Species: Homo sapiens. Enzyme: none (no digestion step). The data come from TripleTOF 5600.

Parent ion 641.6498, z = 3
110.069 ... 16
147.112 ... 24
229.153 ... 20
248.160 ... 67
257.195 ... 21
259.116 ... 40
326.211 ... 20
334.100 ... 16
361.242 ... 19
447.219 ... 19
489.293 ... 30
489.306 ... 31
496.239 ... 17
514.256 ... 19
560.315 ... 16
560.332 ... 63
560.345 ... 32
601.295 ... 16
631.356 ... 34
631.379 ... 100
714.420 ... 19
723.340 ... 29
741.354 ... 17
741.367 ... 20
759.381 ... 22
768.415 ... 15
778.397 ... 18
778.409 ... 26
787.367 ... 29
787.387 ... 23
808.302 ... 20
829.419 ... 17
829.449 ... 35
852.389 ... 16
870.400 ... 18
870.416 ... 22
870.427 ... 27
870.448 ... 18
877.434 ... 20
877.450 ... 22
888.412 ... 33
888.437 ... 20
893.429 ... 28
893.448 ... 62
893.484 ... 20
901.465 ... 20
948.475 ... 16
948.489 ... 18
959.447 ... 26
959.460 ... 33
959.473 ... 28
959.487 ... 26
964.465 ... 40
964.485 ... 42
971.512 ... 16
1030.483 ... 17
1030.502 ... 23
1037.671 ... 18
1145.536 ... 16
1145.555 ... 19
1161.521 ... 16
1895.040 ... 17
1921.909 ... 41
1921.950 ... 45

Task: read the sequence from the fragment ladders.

The precursor at m/z 641.6498 with charge 3+ has a neutral mass of 1921.928 Da.

Take water plus a proton (19.018) as the start and read the y series from the C-terminus:
y1 147.112: +128.094 = K
y2 248.160: +101.048 = T
y3 361.242: +113.082 = L/I
y4 489.306: +128.064 = Q
y5 560.345: +71.039 = A
y6 631.379: +71.034 = A
y7 778.409: +147.030 = M(+15.99)
y8 893.448: +115.039 = D
y9 964.485: +71.037 = A
Gap between the last y ion and the whole peptide (MH+): 958.45 = a gap (residues unknown)

The b ladder begins at 1.007 (a proton) and is read from the N-terminus:
b(n) 514.256: +513.249 = a gap (residues unknown)
b(n) 601.295: +87.039 = S
b(n) 787.367: +186.072 = W
b(n) 888.412: +101.045 = T
b(n) 959.460: +71.048 = A
b(n) 1030.502: +71.042 = A
b(n) 1145.536: +115.034 = D

What the steps support is [513.249 Da]SWTAADM[+15.9949]AAQLTK; they leave the rest open. I and L are not distinguished.

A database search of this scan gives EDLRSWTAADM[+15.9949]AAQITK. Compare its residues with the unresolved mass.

EDLR accounts for the 513.249 gap (calc. 513.255).
The whole peptide comes to 1921.920 Da, against 1921.928 measured.

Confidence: 99%
Explained peaks:
147.112,y1
248.160,y2
361.242,y3
489.306,y4
560.345,y5
631.379,y6
778.409,y7
893.448,y8
447.219,y8^2
964.485,y9
514.256,b4
601.295,b5
787.367,b6
888.412,b7
959.460,b8
1030.502,b9
1145.536,b10
714.420,y7-64
829.449,y8-64
971.512,y10-64
888.437,y16-18^2
496.239,b4-18
870.416,b7-18
759.381,a6